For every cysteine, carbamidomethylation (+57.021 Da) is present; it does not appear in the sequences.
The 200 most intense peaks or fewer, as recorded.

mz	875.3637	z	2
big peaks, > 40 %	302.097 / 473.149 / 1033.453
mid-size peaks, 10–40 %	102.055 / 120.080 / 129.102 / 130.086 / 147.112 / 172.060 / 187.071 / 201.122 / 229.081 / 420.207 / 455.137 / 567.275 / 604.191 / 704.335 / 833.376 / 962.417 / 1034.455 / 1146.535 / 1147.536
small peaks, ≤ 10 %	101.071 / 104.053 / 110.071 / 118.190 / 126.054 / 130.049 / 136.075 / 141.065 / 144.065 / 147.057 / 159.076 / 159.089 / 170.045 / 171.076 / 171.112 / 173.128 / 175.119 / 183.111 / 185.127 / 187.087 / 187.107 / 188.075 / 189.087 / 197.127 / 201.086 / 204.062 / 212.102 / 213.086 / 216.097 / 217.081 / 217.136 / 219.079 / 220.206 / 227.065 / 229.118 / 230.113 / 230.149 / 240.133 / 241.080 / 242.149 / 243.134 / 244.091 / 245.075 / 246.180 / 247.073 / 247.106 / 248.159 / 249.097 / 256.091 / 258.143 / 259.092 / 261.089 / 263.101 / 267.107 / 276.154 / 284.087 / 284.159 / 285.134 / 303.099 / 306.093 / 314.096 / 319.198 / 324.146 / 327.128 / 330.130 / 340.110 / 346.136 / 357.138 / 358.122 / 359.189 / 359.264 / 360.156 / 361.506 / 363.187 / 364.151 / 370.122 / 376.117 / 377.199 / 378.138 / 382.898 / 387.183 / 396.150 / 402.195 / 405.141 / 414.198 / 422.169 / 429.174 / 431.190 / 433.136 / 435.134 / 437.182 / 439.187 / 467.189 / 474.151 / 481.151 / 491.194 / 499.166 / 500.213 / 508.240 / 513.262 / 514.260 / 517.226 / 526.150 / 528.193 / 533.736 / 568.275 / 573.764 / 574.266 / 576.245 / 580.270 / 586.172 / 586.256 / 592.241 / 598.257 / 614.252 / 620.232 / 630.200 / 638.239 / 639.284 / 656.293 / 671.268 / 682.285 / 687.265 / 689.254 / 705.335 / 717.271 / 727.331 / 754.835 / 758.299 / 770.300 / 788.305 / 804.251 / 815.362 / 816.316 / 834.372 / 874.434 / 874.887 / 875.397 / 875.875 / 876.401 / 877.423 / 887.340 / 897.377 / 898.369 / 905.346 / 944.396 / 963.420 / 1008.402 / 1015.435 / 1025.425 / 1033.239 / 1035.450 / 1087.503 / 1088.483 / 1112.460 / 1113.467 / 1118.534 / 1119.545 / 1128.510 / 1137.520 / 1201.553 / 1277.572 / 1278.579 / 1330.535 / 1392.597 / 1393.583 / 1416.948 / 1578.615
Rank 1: (ac)-EGEDMIAEEHFGSEK
Match probability: 0.99
Mass error: -4.1 ppm | Bond coverage: 14 of 14 | From protein: Spectrin beta chain, non-erythrocytic 1 (SPTBN1, Q01082) | Position in protein: 700-714 | Species: Homo sapiens | Observed mass: 1748.713 Da
Peak labels:
102.06: immonium E
104.05: immonium M
110.07: immonium H
120.08: immonium F
129.10: y1-H2O
130.09: y1-NH3
144.07: a1
147.11: y1
159.08: internal GE-CO
172.06: b1
185.13: internal IA
187.07: internal GE
188.08: internal GE isotope
189.09: internal SE-CO
201.09: a2
217.08: internal SE
219.08: internal DM-CO
227.07: internal ED-H2O
229.08: b2
241.08: internal EE-H2O
245.08: internal ED
247.07: internal DM
249.10: internal EH-H2O
258.14: y2-H2O
259.09: internal EE
267.11: internal EH
276.15: y2
284.09: internal GED-H2O
285.13: internal HF
302.10: internal GED
303.10: internal GED isotope
330.13: a3
340.11: b3-H2O
358.12: b3
360.16: internal DMI
363.19: y3
376.12: internal EDM
378.14: internal EEH-H2O
396.15: internal EEH
402.20: y4-H2O
420.21: y4
433.14: internal GEDM
455.14: b4-H2O
467.19: internal AEEH
473.15: b4
474.15: b4 isotope
517.23: y9++
567.28: y5
568.28: y5 isotope
586.17: b5-H2O
604.19: b5
704.34: y6
705.34: y6 isotope
717.27: b6
770.30: b7-H2O
788.31: b7
815.36: y7-H2O
833.38: y7
834.37: y7 isotope
962.42: y8
963.42: y8 isotope
1015.44: y9-H2O
1033.45: y9
1034.46: y9 isotope
1035.45: y9 2nd isotope
1146.54: y10
1147.54: y10 isotope
1277.57: y11
1278.58: y11 isotope
1392.60: y12

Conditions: Source organism: Homo sapiens. Conditions of this sample: run type: fraction series; material: post-mortem brain tissue; clinical group: dementia; fraction: ERLIC fraction 14. Protein cleavage by trypsin. The experiment used HCD for fragmentation.